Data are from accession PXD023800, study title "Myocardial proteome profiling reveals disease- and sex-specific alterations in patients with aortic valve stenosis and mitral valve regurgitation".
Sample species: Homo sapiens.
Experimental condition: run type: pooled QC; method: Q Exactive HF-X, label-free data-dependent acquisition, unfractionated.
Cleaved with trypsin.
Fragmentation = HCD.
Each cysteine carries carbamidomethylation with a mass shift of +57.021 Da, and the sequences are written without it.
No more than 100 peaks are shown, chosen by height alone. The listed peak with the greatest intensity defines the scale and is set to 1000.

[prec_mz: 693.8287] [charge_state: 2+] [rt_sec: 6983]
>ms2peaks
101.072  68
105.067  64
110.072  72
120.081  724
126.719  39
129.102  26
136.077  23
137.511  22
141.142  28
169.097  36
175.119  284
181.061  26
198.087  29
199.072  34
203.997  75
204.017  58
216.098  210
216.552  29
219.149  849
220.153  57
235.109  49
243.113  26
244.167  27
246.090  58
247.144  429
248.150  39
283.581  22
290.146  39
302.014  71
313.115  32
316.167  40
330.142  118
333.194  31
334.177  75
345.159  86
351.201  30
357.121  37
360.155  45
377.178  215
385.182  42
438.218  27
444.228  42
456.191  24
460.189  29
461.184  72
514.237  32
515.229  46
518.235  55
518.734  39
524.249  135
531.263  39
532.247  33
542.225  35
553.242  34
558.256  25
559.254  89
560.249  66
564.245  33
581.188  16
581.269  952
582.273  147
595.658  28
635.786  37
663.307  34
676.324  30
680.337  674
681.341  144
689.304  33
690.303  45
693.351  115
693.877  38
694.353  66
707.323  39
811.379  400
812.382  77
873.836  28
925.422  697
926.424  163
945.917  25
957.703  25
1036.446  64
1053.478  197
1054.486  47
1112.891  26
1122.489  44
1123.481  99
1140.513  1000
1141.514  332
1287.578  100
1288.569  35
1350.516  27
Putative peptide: VFSQNMVGFSDR, probability 0.99
Modifications: none; Formula: C60H91N17O19S; Mass error: +2.2 ppm; Share of listed intensity explained: 84%; Bonds covered: 11 of 11; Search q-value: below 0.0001; Protein: Myosin-binding protein C, cardiac-type (MYBPC3, Q14896); Residues: 1139-1150; Species: Homo sapiens; Observed mass: 1385.643 Da; Residues whose order the peaks leave open: none
Fragment annotation:
y1 175.119
y2 290.146
y3 377.178
y4 524.249
y5 581.269
y6 680.337
y7 811.379
y8 925.422
y9 1053.478
y10 1140.513
y11 1287.578
b2 247.144
b3 334.177
b6 707.323
y3-NH3 360.155
y5-NH3 564.245
y6-NH3 663.307
y9-NH3 1036.446
y9-H2O++ 518.235
y10-NH3 1123.481
y11-NH3++ 635.786
b3-H2O 316.167
b4-H2O 444.228
b5-NH3 559.254
b6-H2O 689.304
a2 219.149
SQ-H2O internal 198.087
SQ internal 216.098
FS internal 235.109
NM internal 246.090
SQN internal 330.142
NMV internal 345.159
SQNM internal 461.184
imm. Q 101.072
imm. F 120.081
a2 13C 220.153
b2 13C 248.150
y9-H2O++ 13C 518.734
y5 13C 582.273
y6 13C 681.341
y7 13C 812.382
y8 13C 926.424
y9 13C 1054.486
y10 13C 1141.514